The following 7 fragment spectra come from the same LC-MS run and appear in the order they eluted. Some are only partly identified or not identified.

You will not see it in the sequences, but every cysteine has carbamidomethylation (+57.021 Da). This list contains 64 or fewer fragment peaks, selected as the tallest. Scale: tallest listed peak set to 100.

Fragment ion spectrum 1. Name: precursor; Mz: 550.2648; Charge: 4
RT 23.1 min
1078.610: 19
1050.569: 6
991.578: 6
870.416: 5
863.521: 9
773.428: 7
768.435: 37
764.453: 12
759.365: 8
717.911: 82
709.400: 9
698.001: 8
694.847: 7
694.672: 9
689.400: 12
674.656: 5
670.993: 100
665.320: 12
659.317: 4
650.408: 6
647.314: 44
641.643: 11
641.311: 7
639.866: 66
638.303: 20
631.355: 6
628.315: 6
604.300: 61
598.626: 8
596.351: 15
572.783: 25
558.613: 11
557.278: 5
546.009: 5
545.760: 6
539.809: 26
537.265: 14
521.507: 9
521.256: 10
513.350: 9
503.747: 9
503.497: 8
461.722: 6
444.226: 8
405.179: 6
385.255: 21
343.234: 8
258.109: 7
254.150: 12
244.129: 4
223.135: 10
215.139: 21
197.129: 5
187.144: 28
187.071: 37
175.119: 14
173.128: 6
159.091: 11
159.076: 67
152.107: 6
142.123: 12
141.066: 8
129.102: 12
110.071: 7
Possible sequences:
1) DAAEHRELMAWNQAENRR via the M+1 peak (0.99)
Calculated mass: 2196.0243 Da
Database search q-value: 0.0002
Peak annotations: y(16)^3 670.993; a(2) 159.076; y(14)^3 604.300; y(15)^3 647.314; b(2) 187.071; y(9)^2 572.783; y(10)^2 638.303; y(8)^2 537.265; y(1) 175.119; y(13)^3 558.613; imm. W 159.091; y(3)^2 223.135; y(17)^4 521.256; y(17)^4 13C 521.507; y(16)^4 13C 503.747; y(17)^3 694.672; y(7)^2 444.226; y(12)^2 759.365; y(16)^4 503.497; y(11)^2 694.847; b(3) 258.109; imm. H 110.071; y(5)-17 628.315; precursor-17^4 545.760; b(8)^2 461.722; b(7)^2 405.179; y(7)-17 870.416; precursor-17^4 13C 546.009; y(4)-17 557.278

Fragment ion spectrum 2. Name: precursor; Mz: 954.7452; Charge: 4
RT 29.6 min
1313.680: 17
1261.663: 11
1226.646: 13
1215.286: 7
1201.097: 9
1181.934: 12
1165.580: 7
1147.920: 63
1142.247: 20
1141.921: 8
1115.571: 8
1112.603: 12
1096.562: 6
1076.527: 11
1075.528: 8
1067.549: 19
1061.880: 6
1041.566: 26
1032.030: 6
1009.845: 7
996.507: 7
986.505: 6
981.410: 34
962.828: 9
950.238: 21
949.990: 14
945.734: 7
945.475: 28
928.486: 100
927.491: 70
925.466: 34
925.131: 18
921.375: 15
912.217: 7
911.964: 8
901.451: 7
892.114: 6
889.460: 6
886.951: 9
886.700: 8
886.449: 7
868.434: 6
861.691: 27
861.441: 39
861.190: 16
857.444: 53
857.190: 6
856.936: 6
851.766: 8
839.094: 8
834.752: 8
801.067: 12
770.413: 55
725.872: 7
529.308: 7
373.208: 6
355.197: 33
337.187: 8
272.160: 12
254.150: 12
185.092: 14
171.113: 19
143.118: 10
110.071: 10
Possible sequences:
1) VATTPGSPSLGRHPGAHQGNLASGLHSNAIASPGSPSLGR via the M+2 peak (0.90)
Calculated mass: 3812.9419 Da
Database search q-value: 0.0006
Peak annotations: y(10) 928.486; y(36)^3 1147.920; y(8) 770.413; y(9) 857.444; b(29)^3 13C 925.466; b(4)-18 355.197; y(11) 1041.566; precursor-17^4 13C 950.238; b(2) 171.113; y(33)^3 1067.549; b(29)^3 925.131; y(14) 1313.680; SP internal 185.092; precursor-17^4 949.990; y(13) 1226.646; y(12) 1112.603; b(3) 272.160; b(3)-18 254.150; b(13) 1261.663; imm. H 110.071; a(2) 143.118; b(30)^3 962.828; y(37)^4 13C2 886.951; y(37)^4 13C 886.700; y(27)^3 851.766; y(7)^2 337.187; y(35)^3 1115.571; y(15)^2 725.872; y(37)^4 886.449; b(28)^3 901.451; y(38)^3 1215.286; y(5) 529.308; y(22)^2 1032.030; b(4) 373.208; b(31)^3 986.505; y(34)^3 1096.562

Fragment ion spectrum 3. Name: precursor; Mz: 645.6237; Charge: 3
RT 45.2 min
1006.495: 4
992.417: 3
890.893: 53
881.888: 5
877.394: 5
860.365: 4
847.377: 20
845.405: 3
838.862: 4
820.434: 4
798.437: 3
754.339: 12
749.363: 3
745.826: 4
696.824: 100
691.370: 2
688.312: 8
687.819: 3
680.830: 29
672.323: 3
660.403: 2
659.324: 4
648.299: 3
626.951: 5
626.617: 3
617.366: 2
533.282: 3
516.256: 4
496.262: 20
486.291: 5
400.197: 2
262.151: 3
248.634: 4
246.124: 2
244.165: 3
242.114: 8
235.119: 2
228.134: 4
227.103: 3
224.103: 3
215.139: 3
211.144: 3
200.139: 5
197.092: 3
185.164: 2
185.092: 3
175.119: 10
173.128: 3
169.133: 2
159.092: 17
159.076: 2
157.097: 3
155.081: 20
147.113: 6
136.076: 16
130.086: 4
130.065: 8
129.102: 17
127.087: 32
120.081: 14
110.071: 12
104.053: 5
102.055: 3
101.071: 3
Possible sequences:
1) GPSWDPFRDW[Dioxidation]YPHSR (0.90)
Calculated mass: 1933.8496 Da
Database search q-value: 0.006
Peak annotations: y(10)^2 696.824; y(13)^2 890.893; a(2) 127.087; y(12)^2 847.377; b(2) 155.081; y(4) 496.262; imm. W 159.092; imm. Y 136.076; imm. F 120.081; imm. H 110.071; y(11)^2 754.339; y(1) 175.119; b(3) 242.114; y(10)-17^2 688.312; y(6) 877.394; y(13)-18^2 881.888; y(14)^3 13C 626.951; y(6)-17 860.365; y(5) 659.324; y(11)-17^2 745.826; y(12)-17^2 838.862; y(4)^2 248.634; DPFR internal 516.256; y(10)-18^2 687.819; PS internal 185.092; y(7) 992.417; y(2) 262.151; b(3)-18 224.103; PS-28 internal 157.097; y(14)^3 626.617; y(9)^2 648.299; PH internal 235.119

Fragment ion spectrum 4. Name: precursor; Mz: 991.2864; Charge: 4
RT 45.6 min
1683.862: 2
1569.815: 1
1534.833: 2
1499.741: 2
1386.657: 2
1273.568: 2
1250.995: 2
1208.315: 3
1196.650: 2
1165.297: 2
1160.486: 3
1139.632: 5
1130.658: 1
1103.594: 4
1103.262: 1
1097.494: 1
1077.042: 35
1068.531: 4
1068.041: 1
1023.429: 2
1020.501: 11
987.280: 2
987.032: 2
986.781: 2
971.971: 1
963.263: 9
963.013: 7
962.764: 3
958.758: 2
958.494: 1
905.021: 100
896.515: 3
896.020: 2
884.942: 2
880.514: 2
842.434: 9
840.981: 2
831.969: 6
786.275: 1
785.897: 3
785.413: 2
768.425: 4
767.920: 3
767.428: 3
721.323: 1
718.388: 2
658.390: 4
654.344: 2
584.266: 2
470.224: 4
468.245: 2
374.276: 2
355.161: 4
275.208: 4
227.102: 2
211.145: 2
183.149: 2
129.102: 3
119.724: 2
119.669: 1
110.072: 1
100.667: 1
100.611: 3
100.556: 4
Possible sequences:
1) IPEQSVLLLHACAHNPTGVDPRPEQWKEIATVVKK via the M+1 peak (0.90)
Calculated mass: 3960.1044 Da
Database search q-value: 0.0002
Peak annotations: y(15)^2 905.021; b(20)^2 1077.042; y(34)^4 13C2 963.263; b(15)^2 842.434; y(34)^4 13C 963.013; y(20)^2 1139.632; PTGVD internal 470.224; b(7) 13C 768.425; b(28)^3 1068.531; y(29)^3 13C 1103.594; y(2) 275.208; PEQ internal 355.161; y(15)-17^2 896.515; y(34)^4 962.764; y(1)-18 129.102; b(7) 767.428; b(6) 654.344; precursor-17^4 13C 987.032; y(15)-18^2 896.020; b(8) 880.514; precursor-17^4 13C2 987.280; y(21)^2 1196.650; b(14)^2 785.413; y(31)^3 1165.297; b(2) 211.145; y(33)^3 1250.995; PE internal 227.102; b(15) 1683.862; a(2) 183.149; y(3) 374.276; b(4) 468.245; precursor-17^4 986.781; b(10) 1130.658; y(29)^3 1103.262; b(14) 1569.815; imm. H 110.072; b(20)-18^2 1068.041

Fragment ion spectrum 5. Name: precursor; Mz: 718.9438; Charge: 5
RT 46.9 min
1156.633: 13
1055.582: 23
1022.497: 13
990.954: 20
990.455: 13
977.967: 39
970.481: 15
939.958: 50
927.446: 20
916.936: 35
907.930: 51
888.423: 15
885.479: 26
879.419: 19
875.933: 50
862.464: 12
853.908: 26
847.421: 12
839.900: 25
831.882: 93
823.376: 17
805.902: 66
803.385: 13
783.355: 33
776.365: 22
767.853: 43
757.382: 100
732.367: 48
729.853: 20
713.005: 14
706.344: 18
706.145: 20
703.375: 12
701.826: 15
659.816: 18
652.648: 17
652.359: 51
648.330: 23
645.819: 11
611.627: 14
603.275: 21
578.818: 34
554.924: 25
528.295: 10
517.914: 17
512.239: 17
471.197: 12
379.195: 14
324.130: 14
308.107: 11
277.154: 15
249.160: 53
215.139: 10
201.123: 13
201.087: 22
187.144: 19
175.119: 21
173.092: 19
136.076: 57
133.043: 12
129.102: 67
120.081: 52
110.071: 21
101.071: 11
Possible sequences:
1) KEGSTHNWQHITDQIGM[Oxidation]FCFTGLKPEQVER via the M+1 peak (0.90)
Calculated mass: 3588.6878 Da
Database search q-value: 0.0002
Peak annotations: y(6) 757.382; b(14)^2 831.882; y(13)^2 805.902; imm. F 120.081; y(11)^2 652.359; y(15)^2 907.930; y(15)-64^2 875.933; y(12)^2 732.367; b(13)^2 767.853; b(16)^2 916.936; y(10)^2 578.818; y(7) 885.479; b(14)^3 554.924; y(9) 1055.582; y(1) 175.119; b(10)^2 603.275; imm. H 110.071; b(17)^2 13C 990.954; y(14)^2 879.419; IT-28 internal 187.144; b(11)^2 659.816; b(14)-17^2 823.376; b(13)^3 512.239; b(15)^2 888.423; b(12)-17^2 701.826; y(6)^2 379.195; b(16)^3 611.627; y(10) 1156.633; b(17)^2 990.455; imm. C(cam) 133.043; y(14)-64^2 847.421; imm. Q 101.071; FC internal 308.107; y(9)^2 528.295; IT internal 215.139

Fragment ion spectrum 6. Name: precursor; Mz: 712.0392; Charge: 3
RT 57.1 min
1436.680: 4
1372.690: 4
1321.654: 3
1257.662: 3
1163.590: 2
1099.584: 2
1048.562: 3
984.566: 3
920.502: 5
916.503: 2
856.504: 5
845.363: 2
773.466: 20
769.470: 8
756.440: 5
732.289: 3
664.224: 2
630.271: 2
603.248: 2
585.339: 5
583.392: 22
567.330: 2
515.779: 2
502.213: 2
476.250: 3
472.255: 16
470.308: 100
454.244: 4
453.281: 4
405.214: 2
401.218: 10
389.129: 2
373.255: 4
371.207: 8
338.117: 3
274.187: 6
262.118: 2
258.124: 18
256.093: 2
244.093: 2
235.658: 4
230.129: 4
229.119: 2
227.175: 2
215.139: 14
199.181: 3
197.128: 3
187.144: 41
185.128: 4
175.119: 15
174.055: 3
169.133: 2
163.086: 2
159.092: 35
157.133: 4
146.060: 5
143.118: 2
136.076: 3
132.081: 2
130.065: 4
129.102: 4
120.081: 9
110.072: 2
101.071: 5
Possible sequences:
1) TLWAILDGTDQM[Oxidation]W[Trp->Kynurenin]LPVVR (0.90)
Calculated mass: 2133.0929 Da
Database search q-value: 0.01
Peak annotations: y(4) 470.308; a(2) 187.144; imm. W 159.092; y(5) 583.392; y(6) 773.466; WA internal 258.124; b(4) 472.255; y(1) 175.119; b(2) 215.139; b(3) 401.218; LWA internal 371.207; y(2) 274.187; y(7)-64 856.504; y(7) 920.502; y(6)-17 756.440; b(5) 585.339; imm. Q 101.071; y(4)^2 235.658; WA-28 internal 230.129; AI-28 internal 157.133; y(4)-17 453.281; y(12) 1436.680; y(3) 373.255; AI internal 185.128; b(4)-18 454.244; y(12)-64 1372.690; b(2)-18 197.128; IL-28 internal 199.181; y(8) 1048.562; M[Oxidation]W[Trp->Kynurenin] internal 338.117; y(8)-64 984.566; y(11) 1321.654; y(11)-64 1257.662; y(9) 1163.590; DQ internal 244.093; b(5)-18 567.330; y(9)-64 1099.584; IL internal 227.175; DGTD internal 389.129; LD internal 229.119

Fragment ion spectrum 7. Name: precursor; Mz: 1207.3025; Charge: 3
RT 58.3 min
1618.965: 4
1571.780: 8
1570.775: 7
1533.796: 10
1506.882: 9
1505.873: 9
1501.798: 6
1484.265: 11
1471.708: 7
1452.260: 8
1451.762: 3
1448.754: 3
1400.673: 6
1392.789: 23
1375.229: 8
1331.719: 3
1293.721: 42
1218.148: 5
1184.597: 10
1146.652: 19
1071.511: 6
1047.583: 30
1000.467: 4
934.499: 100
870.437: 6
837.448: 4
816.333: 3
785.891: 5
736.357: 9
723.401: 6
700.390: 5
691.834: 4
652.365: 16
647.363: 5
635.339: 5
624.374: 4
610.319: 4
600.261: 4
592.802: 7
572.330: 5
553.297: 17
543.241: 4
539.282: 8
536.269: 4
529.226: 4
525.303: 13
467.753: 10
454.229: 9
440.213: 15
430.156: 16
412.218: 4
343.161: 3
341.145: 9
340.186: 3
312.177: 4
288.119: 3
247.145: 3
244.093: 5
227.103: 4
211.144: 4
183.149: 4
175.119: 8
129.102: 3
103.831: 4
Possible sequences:
1) LPENVVAM[Oxidation]SNLSEAVQ[Deamidated]DADLLVFVIPHQFIHR via the M+1 peak (0.65)
2) LPENVVAM[Oxidation]SNLSEAVQDADLLVFVIPHQFIHR via the M+2 peak (0.20)
Peak annotations, taking the likeliest candidate: y(7) 934.499; y(10) 1293.721; y(8) 1047.583; y(11) 1392.789; y(9) 1146.652; b(5) 553.297; b(6) 652.365; PENV internal 440.213; a(5) 525.303; y(26)^2 1484.265; y(7)^2 467.753; b(11) 1184.597; y(27)^2 1533.796; y(12) 13C 1506.882; b(4) 454.229; y(12) 1505.873; PEN internal 341.145; y(24)^2 1375.229; y(1) 175.119; PENVV internal 539.282; b(15) 13C 1571.780; y(26)-64^2 1452.260; b(15) 1570.775; b(14) 1471.708; b(7) 723.401; b(10) 1071.511; b(13) 1400.673; y(27)-64^2 1501.798; b(8) 870.437; y(21)^2 1218.148; y(5) 700.390; EN internal 244.093; b(6)-17 635.339; y(4) 572.330; y(10)^2 647.363; y(6) 837.448; y(2) 312.177; y(13) 1618.965; PENVVA internal 610.319; b(2) 211.144; b(5)-17 536.269; a(6) 624.374; PE internal 227.103; a(2) 183.149; ENV internal 343.161; SEA internal 288.119; VF internal 247.145; b(3) 340.186

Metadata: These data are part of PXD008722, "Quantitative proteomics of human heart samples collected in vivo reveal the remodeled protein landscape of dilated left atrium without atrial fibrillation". The sample derives from Homo sapiens. Experimental condition: material: right atrium biopsy; clinical group: mitral valve regurgitation; fraction: 5. Protease used: trypsin. For these measurements the instrument was Q Exactive and fragmentation was done by HCD.